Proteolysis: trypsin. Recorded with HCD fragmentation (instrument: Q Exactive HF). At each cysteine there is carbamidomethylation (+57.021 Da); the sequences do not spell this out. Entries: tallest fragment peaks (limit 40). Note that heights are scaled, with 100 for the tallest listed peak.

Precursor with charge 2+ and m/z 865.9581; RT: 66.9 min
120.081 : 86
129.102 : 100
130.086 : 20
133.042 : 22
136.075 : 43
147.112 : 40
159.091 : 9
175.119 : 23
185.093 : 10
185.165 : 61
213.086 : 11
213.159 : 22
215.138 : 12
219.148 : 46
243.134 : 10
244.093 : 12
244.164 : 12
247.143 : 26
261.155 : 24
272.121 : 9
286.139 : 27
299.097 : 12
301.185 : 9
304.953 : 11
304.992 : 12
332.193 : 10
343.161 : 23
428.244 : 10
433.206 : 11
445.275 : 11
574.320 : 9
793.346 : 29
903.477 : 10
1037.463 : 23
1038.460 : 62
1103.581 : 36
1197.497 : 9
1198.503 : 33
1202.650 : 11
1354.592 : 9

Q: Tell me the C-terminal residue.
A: K (lysine).

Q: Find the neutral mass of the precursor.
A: Subtract 1.00728 from the m/z and multiply the result by 2: 1729.902 Da.

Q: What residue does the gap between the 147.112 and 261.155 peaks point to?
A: Gap of 114.043 observed, consistent with residue mass 114.043 for asparagine (N).

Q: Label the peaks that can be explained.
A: 147.112 = y1 +K; 261.155 = y2 +N; 332.193 = y3 +A; 445.275 = y4 +L; 574.320 = y5 +E; 903.477 = y8 +SEL; 1103.581 = y10 +SL; 1202.650 = y11 +V; 213.159 = b2 +VI; 129.102 = y1-H2O; 130.086 = y1-NH3; 428.244 = y4-NH3; 185.165 = a2; 343.161 = int. IDN

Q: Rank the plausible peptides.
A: {"VIDNSVSLSELELANK": "confident, 99%"}

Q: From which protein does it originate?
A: Centrosomal protein of 290 kDa (Cep290, Q6A078), residues 946 to 961.

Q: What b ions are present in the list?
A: b2.

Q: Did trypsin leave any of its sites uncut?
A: Missed sites: 0.